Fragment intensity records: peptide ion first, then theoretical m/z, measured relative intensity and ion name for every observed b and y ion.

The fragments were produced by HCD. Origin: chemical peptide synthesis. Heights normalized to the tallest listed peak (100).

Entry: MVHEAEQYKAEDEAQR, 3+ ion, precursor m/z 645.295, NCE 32
(175.119, 12%) y1
(231.116, 10%) b2
(303.178, 3%) y2
(368.175, 37%) b3
(374.167, 1%) y6^2+
(374.215, 14%) y3
(409.686, 2%) y7^2+
(473.733, 13%) y8^2+
(497.218, 13%) b4
(503.257, 29%) y4
(555.265, 6%) y9^2+
(568.255, 9%) b5
(594.279, 4%) b10^2+
(618.284, 27%) y5
(619.294, 14%) y10^2+
(658.801, 1%) b11^2+
(683.815, 6%) y11^2+
(697.297, 13%) b6
(716.314, 3%) b12^2+
(719.334, 36%) y12^2+
(747.327, 40%) y6
(783.855, 54%) y13^2+
(818.364, 100%) y7
(825.356, 19%) b7
(852.385, 63%) y14^2+
(901.919, 8%) y15^2+
(946.459, 21%) y8
(988.419, 12%) b8
(1109.522, 10%) y9
(1116.514, 2%) b9
(1237.581, 3%) y10
(1366.623, 2%) y11
(1437.661, 5%) y12
(1566.703, 1%) y13

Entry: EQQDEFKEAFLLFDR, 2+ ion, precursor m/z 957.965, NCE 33
(175.119, 53%) y1
(258.108, 26%) b2
(290.146, 18%) y2
(386.167, 6%) b3
(437.214, 43%) y3
(501.194, 8%) b4
(550.298, 51%) y4
(569.816, 5%) y9^2+
(630.237, 12%) b5
(643.351, 4%) y10^2+
(663.382, 38%) y5
(707.872, 6%) y11^2+
(765.385, 6%) y12^2+
(777.305, 6%) b6
(810.451, 41%) y6
(829.415, 15%) y13^2+
(881.488, 80%) y7
(893.444, 8%) y14^2+
(1010.531, 100%) y8
(1034.443, 10%) b8
(1105.480, 5%) b9
(1138.625, 63%) y9
(1252.548, 5%) b10
(1285.694, 54%) y10
(1365.632, 2%) b11
(1414.737, 20%) y11
(1529.763, 20%) y12
(1657.822, 6%) y13

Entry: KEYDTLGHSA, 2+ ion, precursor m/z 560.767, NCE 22
(177.087, 19%) y2
(258.145, 9%) b2
(314.146, 10%) y3
(371.167, 18%) y4
(472.727, 94%) b8^2+
(484.251, 10%) y5
(516.243, 100%) b9^2+
(536.235, 24%) b4
(585.299, 27%) y6
(637.283, 5%) b5
(700.326, 8%) y7
(750.367, 16%) b6
(807.388, 15%) b7
(863.389, 47%) y8
(944.447, 23%) b8
(992.432, 63%) y9

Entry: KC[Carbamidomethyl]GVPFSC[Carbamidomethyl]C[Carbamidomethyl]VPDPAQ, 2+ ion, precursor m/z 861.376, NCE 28
(147.076, 100%) y1
(218.114, 11%) y2
(315.166, 82%) y3
(445.223, 32%) b4
(527.246, 71%) y5
(626.314, 8%) y6
(689.344, 13%) b6
(776.376, 8%) b7
(1096.437, 9%) b9
(1195.506, 44%) b10
(1277.529, 13%) y11
(1407.585, 22%) b12

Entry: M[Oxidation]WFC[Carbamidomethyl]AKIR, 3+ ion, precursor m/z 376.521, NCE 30
(175.119, 66%) y1
(208.653, 2%) y3^2+
(244.171, 8%) y4^2+
(288.203, 100%) y2
(324.187, 46%) y5^2+
(334.122, 2%) b2
(397.721, 97%) y6^2+
(416.298, 71%) y3
(481.190, 6%) b3
(487.335, 86%) y4
(490.760, 3%) y7^2+
(647.366, 72%) y5
(794.434, 37%) y6

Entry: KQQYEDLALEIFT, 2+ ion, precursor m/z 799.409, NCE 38
(120.066, 8%) y1
(257.161, 9%) b2
(267.134, 62%) y2
(385.219, 12%) b3
(396.680, 8%) b6^2+
(453.222, 8%) b7^2+
(488.740, 6%) b8^2+
(545.282, 2%) b9^2+
(548.283, 8%) b4
(677.325, 14%) b5
(792.352, 51%) b6
(905.436, 49%) b7
(976.473, 100%) b8
(1089.557, 31%) b9
(1218.600, 27%) b10